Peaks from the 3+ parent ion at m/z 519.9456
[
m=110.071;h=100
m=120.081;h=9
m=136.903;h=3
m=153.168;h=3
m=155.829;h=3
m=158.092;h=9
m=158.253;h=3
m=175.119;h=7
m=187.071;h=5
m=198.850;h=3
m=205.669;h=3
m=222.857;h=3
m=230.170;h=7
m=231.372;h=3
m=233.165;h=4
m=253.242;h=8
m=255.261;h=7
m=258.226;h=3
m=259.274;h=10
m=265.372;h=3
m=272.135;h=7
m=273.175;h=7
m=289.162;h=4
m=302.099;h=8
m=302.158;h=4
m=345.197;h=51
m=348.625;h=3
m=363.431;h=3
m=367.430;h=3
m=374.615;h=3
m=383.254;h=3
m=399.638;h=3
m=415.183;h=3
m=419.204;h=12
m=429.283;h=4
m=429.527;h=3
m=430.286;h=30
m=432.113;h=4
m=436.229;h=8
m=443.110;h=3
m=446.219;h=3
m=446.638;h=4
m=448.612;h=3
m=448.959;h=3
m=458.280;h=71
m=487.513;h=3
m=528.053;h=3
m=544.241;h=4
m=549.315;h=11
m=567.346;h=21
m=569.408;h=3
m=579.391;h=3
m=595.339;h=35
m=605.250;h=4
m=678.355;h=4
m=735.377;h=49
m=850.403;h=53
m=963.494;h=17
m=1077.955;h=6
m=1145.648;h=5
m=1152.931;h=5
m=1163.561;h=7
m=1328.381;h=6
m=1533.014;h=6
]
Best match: (+229.16)-DIHLDGELFGGR (99%)
Modifications: a TMT 6/10/11-plex tag on the N-terminus
Backbone bonds with an ion: 10 of 11
Protein: Solute carrier family 66 member 2 (MGAL_10B059205, A0A8B6E042)
Position in protein: 551-562
Observed mass: 1556.815 Da
Order taken from the database: none
Peak annotations:
175.119 → y1+
289.162 → y3+
436.229 → y4+
549.315 → y5+
678.355 → y6+
735.377 → y7+
850.403 → y8+
963.494 → y9+
345.197 → b1+
458.280 → b2+
595.339 → b3+
158.092 → y1-NH3+
272.135 → y3-NH3+
419.204 → y4-NH3+
430.286 → a2+
567.346 → a3+
187.071 → int GE
302.099 → int DGE
415.183 → int LDGE
110.071 → imm(H)
120.081 → imm(F)
230.170 → cleaved tag

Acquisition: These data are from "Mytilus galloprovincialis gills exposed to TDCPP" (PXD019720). The sample is from Mytilus galloprovincialis. Conditions of this sample: run type: fraction series; material: gills; mixed conditions: control, solvent control (acetone) and TDCPP 10 µg/L at 7 and 28 days; extract: high pH reversed-phase peptide fraction; fraction: fraction 3. Peptides were generated by digestion with trypsin. Measurements were performed with LTQ Orbitrap Elite as the instrument.